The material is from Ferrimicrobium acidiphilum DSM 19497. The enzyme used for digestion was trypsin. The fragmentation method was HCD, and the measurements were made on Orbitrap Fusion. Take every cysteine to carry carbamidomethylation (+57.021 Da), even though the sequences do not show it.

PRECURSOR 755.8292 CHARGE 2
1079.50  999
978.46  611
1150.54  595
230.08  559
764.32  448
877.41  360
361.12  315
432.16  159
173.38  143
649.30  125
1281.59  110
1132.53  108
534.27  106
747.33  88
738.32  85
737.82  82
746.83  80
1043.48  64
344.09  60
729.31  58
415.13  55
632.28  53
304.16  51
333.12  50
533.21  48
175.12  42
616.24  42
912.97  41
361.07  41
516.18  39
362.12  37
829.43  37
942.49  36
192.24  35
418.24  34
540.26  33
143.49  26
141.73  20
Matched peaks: {"y(9)": 1079.50, "y(8)": 978.46, "y(10)": 1150.54, "b(2)": 230.08, "y(6)": 764.32, "y(7)": 877.41, "b(3)": 361.12, "b(4)": 432.16, "y(5)": 649.30, "y(11)": 1281.59, "y(10)-18": 1132.53, "y(4)": 534.27, "b(7)": 747.33, "precursor-18^2": 746.83, "b(3)-17": 344.09, "b(4)-17": 415.13, "y(11)-18^2": 632.28, "y(2)": 304.16, "a(3)": 333.12, "b(5)": 533.21, "y(1)": 175.12, "b(6)-18": 616.24, "y(9)^2": 540.26}
Assignment: DNMATTLDDMVQ[Deamidated]R
Confidence: 99%
Mods: deamidation on Q12; Chemical formula: C59H99N17O25S2; Share of listed intensity explained: 87%; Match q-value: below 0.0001; Source protein: Protein translocase subunit SecA (secA, A0A0D8FVV7)